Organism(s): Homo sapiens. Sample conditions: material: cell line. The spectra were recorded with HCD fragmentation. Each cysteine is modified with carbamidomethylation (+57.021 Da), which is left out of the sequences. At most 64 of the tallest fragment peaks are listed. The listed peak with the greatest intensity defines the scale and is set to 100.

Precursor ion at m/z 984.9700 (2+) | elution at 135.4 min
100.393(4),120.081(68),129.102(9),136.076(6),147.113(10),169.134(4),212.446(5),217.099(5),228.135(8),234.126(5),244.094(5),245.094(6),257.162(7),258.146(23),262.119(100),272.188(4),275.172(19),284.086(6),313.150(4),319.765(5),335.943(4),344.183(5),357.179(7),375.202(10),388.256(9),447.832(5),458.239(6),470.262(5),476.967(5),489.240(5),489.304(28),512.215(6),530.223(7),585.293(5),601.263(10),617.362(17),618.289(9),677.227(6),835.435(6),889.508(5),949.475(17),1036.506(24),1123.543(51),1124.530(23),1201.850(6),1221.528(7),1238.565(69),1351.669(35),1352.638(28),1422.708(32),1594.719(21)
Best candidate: FNLGDALDSSNSMQTIQK
ID confidence: 99%
Modifications: none | Monoisotopic mass: 1967.9259 Da | Error: -0.2 ppm | Intensity explained: 77% | Species: Homo sapiens | Measured neutral mass: 1967.925 Da | Order taken from the database: F1-N2, G4-D5
Explained peaks:
m/z 120.08: imm F
m/z 129.10: y1-18
m/z 147.11: y1
m/z 228.14: internal-NL
m/z 234.13: a2
m/z 244.09: internal-GDA
m/z 245.09: b2-17
m/z 257.16: y2-18
m/z 258.15: y2-17
m/z 262.12: b2
m/z 275.17: y2
m/z 357.18: internal-LGDA
m/z 375.20: b3
m/z 388.26: y3
m/z 489.30: y4
m/z 530.22: b5-17
m/z 601.26: b6-17
m/z 617.36: y5
m/z 618.29: b6
m/z 835.44: y7
m/z 949.48: y8
m/z 1036.51: y9
m/z 1123.54: y10
m/z 1221.53: b12
m/z 1238.57: y11
m/z 1351.67: y12
m/z 1422.71: y13